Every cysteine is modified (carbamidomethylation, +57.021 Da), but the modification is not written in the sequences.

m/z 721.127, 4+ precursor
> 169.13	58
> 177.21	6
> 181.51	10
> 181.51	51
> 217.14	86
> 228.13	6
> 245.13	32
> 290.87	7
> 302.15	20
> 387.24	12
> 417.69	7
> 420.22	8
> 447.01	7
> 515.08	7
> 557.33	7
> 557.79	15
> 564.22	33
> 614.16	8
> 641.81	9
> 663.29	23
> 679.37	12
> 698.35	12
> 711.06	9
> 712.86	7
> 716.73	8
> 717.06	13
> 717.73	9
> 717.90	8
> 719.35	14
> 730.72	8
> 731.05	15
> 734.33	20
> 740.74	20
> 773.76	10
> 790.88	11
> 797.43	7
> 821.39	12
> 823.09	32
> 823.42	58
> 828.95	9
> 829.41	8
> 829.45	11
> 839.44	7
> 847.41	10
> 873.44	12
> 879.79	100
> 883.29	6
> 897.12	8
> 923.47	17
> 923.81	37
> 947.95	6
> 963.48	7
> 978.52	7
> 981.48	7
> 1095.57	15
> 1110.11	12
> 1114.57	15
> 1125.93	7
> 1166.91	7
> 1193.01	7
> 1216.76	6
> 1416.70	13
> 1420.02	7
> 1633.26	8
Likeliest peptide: LMGLGGYPHALDLKGPFPGLLAVGCGDR
How sure: fairly high
PTMs: only the fixed ones | Chemical formula: C130H205N35O35S2 | Calculated monoisotopic mass: 2880.4779 Da | Matched intensity: 57% | Cleavages seen: 12 of 27 | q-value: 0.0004 | Source protein: Uncharacterized protein (CHLRE_12g498150v5, A0A2K3D3E8) | Observed mass: 2880.479 Da | Order not shown by the fragments: G5-Y7, P8-H9, A10-D12, L13-F17, P18-L20, G24-R28
Peaks accounted for: a2 217.14, int(GLG) 228.13, b2 245.13, b3 302.15, y11++ 557.79, y5 564.22, y6 663.29, b21+++ 716.73, b21+++ M+1 717.06, y21+++ 730.72, y21+++ M+1 731.05, y7 734.33, y24+++ 823.09, y24+++ M+1 823.42, y16++ 828.95, y16++ M+1 829.45, y8 847.41, y26+++ 879.79, y27+++ 923.47, y27+++ M+1 923.81, y19++ 978.52, y21++ 1095.57, b22++ 1110.11, y11 1114.57

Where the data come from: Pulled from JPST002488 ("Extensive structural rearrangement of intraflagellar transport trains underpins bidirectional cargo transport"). The sample is from Chlamydomonas reinhardtii. Deciliated cilia cross-linked in situ with 1 mM DSSO, acetone precipitated, reduced, alkylated, digested with trypsin/LysC, C18 desalted, fractionated by Superdex 30 size exclusion chromatography; Orbitrap Eclipse LC-MS with FAIMS at several compensation voltages. Sample details: strain: CC-4422 (dhc1b-3, mt+); genotype: dhc1b-3 temperature-sensitive dynein-2 heavy chain mutant; material: cilia; treatment: 34 °C for 10 hours, in situ DSSO cross-linking; medium: Tris-acetate-phosphate (TAP); extract: DSSO cross-linked peptides, size exclusion chromatography fraction; fraction: SEC A4. Protein cleavage by trypsin. What were the spectra measured on? Orbitrap Eclipse.